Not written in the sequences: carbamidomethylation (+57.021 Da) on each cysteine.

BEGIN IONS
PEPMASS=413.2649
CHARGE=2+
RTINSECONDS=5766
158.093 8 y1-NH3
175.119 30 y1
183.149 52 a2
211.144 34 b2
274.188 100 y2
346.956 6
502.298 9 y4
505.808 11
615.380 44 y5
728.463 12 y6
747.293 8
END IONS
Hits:
  PIIIDVR (fair, 65%)
  PIILDVR (speculative, 35%)
I/L variants: identical fragment masses.

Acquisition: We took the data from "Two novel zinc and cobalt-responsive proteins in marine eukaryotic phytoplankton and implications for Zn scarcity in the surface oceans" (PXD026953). Experimental condition: organism: Thalassiosira pseudonana; strain: CCMP1335; material: whole cells; treatment: cobalt added (no zinc); time: log phase; medium: EDTA-buffered trace metal seawater medium. Digestion of the proteins employed trypsin. These spectra were measured on Q Exactive.